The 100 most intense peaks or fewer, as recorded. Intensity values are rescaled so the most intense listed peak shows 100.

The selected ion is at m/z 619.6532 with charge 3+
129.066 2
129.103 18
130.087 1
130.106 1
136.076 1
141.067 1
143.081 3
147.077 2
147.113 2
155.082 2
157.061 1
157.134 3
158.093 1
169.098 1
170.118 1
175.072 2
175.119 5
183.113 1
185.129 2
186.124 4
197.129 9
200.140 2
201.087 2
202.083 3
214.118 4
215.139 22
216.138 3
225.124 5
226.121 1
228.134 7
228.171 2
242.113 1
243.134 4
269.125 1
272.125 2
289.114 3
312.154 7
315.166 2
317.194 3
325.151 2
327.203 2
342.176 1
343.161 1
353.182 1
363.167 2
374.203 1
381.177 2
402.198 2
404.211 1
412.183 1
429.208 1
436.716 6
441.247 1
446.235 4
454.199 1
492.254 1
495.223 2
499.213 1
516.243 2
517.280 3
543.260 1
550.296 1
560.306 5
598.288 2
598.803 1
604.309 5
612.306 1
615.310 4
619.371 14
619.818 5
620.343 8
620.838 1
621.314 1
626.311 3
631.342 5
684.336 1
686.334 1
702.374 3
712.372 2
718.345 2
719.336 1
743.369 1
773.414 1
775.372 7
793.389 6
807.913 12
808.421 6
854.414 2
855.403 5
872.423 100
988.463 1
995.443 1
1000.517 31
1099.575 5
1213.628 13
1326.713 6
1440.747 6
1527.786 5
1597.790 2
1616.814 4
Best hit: ELSSNLNVKPGNSAEAAR, confident, 99%
Matched intensity: 71%
Bonds covered: 14 of 17
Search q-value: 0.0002
Observed mass: 1855.938 Da
Residues whose order the peaks leave open: E1-L2, S13-A14
Matched peaks:
175.119: y1
317.194: y3
446.235: y4
604.309: y6
718.345: y7
775.372: y8
872.423: y9
436.716: y9++
1000.517: y10
1099.575: y11
550.296: y11++
1213.628: y12
1326.713: y13
1440.747: y14
1527.786: y15
807.913: y16++
243.134: b2
158.093: y1-NH3
429.208: y4-NH3
854.414: y9-H2O
855.403: y9-NH3
598.803: y12-NH3++
712.372: y14-NH3++
1597.790: y16-NH3
225.124: b2-H2O
312.154: b3-H2O
626.311: b6-H2O
215.139: a2
143.081: internal AA
147.077: internal SS-CO
155.082: internal PG
157.061: internal SS-H2O
175.072: internal SS
186.124: internal NV-CO
200.140: internal NL-CO
201.087: internal AE
202.083: internal SN
214.118: internal NV
228.134: internal NL
228.171: internal VK
269.125: internal PGN
272.125: internal AEA
289.114: internal SSN
315.166: internal SNL
327.203: internal LNV
342.176: internal NLN
343.161: internal AEAA
402.198: internal LSSN
441.247: internal NLNV
808.421: y16++ M+1

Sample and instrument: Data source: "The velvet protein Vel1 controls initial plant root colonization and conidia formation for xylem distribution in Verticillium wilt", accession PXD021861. Sample source (organism): Verticillium dahliae JR2. Digested with trypsin. The instrument was Q Exactive HF. Where isotope peaks gave a fragment's charge, it was converted to its singly charged m/z.